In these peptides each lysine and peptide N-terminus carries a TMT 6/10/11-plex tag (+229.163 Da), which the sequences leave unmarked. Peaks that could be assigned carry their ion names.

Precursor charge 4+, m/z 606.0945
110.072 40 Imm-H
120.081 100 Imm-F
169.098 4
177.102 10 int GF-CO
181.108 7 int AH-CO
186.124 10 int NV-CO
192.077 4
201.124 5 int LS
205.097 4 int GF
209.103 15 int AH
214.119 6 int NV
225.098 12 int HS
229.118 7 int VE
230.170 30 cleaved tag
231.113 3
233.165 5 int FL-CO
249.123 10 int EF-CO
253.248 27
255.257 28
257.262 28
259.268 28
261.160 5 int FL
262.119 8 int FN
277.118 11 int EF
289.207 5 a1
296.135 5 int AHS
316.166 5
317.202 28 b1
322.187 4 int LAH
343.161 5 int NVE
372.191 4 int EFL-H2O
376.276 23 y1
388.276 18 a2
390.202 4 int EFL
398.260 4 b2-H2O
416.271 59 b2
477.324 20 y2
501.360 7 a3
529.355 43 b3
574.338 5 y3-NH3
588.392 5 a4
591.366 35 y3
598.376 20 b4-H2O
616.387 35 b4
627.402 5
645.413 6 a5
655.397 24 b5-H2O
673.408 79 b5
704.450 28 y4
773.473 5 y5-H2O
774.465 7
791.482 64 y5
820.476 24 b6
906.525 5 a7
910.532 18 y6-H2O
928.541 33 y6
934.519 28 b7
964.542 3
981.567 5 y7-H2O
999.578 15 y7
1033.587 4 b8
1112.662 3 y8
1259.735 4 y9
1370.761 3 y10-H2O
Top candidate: SVLSGFNVEFLAHSLNTK, 0.99
Precursor error: +0.8 ppm; Share of listed intensity explained: 87%; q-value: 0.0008; Neutral mass: 2420.349 Da; Cleavage: one end was not made by the enzyme

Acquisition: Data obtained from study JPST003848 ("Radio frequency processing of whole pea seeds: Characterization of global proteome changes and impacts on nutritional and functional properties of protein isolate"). Derived from Lathyrus oleraceus subsp. oleraceus. Sample details: material: seed protein isolate. The peptides come from proteins digested with trypsin. The instrument was Q Exactive.